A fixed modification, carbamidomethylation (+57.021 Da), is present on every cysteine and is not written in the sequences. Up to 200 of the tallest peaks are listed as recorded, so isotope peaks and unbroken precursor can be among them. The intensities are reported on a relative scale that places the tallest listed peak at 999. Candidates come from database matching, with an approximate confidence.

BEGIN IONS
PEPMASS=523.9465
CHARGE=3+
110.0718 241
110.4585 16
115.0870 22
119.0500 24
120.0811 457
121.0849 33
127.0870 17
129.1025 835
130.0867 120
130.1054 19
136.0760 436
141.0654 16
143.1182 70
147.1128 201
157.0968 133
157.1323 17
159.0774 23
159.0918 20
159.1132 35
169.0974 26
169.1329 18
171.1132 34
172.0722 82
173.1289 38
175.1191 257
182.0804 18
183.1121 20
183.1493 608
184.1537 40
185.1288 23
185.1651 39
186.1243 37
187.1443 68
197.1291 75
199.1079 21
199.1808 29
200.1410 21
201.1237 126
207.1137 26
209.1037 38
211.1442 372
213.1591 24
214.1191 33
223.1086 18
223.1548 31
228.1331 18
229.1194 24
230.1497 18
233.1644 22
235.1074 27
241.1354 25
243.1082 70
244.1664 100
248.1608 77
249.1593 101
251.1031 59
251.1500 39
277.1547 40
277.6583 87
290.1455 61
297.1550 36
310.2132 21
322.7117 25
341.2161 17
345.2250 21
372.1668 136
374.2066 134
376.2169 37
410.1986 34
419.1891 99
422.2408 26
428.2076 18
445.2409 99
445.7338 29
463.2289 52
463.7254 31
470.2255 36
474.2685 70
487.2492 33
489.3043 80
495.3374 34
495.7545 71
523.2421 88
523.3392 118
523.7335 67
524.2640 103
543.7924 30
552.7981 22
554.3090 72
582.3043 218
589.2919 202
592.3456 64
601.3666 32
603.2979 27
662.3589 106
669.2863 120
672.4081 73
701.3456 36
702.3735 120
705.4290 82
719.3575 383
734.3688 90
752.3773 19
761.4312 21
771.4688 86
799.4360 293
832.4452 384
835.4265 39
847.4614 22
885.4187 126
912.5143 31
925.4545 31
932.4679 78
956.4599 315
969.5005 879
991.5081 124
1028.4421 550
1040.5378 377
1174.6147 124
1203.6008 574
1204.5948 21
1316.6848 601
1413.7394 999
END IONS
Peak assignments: 147.1128 (y1), 248.1608 (y2), 376.2169 (y4), 489.3043 (y5), 719.3575 (y7), 832.4452 (y8), 969.5005 (y9), 1040.5378 (y10), 1203.6008 (y11), 1316.6848 (y12), 1413.7394 (y13), 157.0968 (b2), 130.0867 (y1-NH3), 230.1497 (y2-H2O), 701.3456 (y7-H2O), 129.1025 (a2), 141.0654 (internal GT-H2O), 157.1323 (internal LA-CO), 159.0774 (internal GT), 169.1329 (internal VP-CO), 183.1493 (internal PL-CO), 185.1288 (internal LA), 197.1291 (internal VP), 201.1237 (internal IS(+27.99)-CO), 207.1137 (internal YA-CO), 209.1037 (internal AH), 211.1442 (internal PL), 223.1548 (internal HI-CO), 229.1194 (internal IS(+27.99)), 235.1074 (internal YA), 249.1593 (internal LY-CO), 251.1500 (internal HI), 277.1547 (internal LY), 310.2132 (internal VPL), 372.1668 (internal YAH), 374.2066 (internal PLY), 582.3043 (internal PLYAH), 110.0718 (immonium H), 136.0760 (immonium Y), 130.1054 (a2 M+1), 184.1537 (internal PL-CO M+1), 1204.5948 (y11 M+1)
Best candidate: GVPLYAHIS(+27.99)DLAGTK
ID confidence: 0.90
Other possibilities: none
Mods: formylation on S9; Chemical formula: C71H112N18O22; Calculated monoisotopic mass: 1568.8199 Da; Precursor mass error: -1.4 ppm; Intensity explained: 59%; Bonds covered: 11 of 14; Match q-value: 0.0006; Protein match: Enolase (SMACR_00379, A0A8S8ZQ61); Location: 127-141; Protein's organism: Sordaria macrospora; Observed mass: 1568.818 Da

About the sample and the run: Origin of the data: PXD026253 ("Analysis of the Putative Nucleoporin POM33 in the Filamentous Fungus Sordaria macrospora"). Species sampled: Sordaria macrospora. Sample conditions: material: mycelium; medium: biomalt maize medium (BMM), liquid; time: 3 days growth; extract: anti-TagRFP-T pulldown, in-gel tryptic digest. Protease: trypsin. For these measurements the instrument was Q Exactive HF. The peak lists were processed by MaxQuant, which moves fragments of known charge to their 1+ m/z.